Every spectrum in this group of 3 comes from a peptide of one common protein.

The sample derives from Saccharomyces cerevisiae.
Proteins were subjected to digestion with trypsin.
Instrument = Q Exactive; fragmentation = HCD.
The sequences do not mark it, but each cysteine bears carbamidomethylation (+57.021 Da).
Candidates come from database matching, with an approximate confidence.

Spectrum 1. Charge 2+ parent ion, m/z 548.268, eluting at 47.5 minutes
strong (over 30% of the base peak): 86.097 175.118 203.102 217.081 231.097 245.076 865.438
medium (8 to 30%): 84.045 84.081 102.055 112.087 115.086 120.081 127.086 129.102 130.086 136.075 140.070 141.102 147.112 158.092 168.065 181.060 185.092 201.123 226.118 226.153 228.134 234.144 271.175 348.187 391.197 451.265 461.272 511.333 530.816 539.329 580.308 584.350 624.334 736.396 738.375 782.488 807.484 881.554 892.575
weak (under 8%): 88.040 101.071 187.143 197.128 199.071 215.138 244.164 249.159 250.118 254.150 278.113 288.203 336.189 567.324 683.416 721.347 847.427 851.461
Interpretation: DEINYLNSK (confidence 99%)
Peak annotations: 86.097 (Imm-L/I); 245.076 (b2+); 217.081 (a2+); 84.081 (Imm-K-NH3); 129.102 (y1-H2O+); 147.112 (y1+); 738.375 (y6+); 102.055 (Imm-E); 348.187 (y3+); 136.075 (Imm-Y); 624.334 (y5+); 84.045 (Imm-E-H2O); 130.086 (y1-NH3+); 461.272 (y4+); 391.197 (int. INY); 234.144 (y2+); 88.040 (a1+); 851.461 (y7+); 721.347 (y6-NH3+)

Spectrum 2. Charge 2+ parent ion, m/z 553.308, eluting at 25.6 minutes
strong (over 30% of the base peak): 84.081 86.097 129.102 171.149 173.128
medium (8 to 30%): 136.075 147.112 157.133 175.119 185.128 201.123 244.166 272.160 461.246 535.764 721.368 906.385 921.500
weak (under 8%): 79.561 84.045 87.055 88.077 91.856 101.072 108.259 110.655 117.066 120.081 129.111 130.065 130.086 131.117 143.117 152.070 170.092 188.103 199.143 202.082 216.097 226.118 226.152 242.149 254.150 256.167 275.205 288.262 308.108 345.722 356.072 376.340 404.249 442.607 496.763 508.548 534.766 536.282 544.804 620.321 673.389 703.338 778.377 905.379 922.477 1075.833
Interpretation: LASLTSEKEK (confidence 99%)
Peak annotations: 86.097 (Imm-L/I); 173.128 (int. SL-CO); 129.102 (y1-H2O+); 84.081 (Imm-K-NH3); 721.368 (y6+); 157.133 (a2+); 147.112 (y1+); 244.166 (a3+); 201.123 (int. SL); 185.128 (b2+); 272.160 (b3+); 461.246 (y8++); 620.321 (y5+); 130.086 (y1-NH3+); 254.150 (b3-H2O+); 404.249 (y3+); 496.763 (y9++); 84.045 (Imm-E-H2O)

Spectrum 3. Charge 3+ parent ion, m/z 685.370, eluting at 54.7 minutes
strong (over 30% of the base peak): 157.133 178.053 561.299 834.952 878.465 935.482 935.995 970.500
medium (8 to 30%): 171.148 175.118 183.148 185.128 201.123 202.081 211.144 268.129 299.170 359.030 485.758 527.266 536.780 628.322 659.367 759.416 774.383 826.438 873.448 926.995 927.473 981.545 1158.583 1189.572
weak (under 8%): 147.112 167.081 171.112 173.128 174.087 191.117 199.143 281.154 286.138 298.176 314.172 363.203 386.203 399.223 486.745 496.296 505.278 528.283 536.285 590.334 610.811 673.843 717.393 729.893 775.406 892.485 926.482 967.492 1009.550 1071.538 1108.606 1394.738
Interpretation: AINSPIIRPSSSNGVPTTSR (confidence 99%)
Peak annotations: 834.952 (y16++); 935.482 (y18++); 561.299 (y5+); 157.133 (a2+); 878.465 (y17++); 185.128 (b2+); 926.995 (y18-NH3++); 1189.572 (y12+); 299.170 (b3+); 211.144 (int. PI); 826.438 (y16-NH3++); 175.118 (y1+); 183.148 (int. PI-CO); 202.081 (int. NS); 363.203 (y3+); 729.893 (y14++); 926.482 (y18-H2O++); 281.154 (y5++); 386.203 (b4+); 174.087 (int. NS-CO); 1394.738 (b14+); 399.223 (int. VPTT); 298.176 (int. SPI); 717.393 (y7+)

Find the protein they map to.
Protein SPA2 (SPA2, P23201).

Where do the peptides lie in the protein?
LASLTSEKEK (314-323), AINSPIIRPSSSNGVPTTSR (596-615), DEINYLNSK (1456-1464).

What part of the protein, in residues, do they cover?
Covered residues: 39/1466 (3%).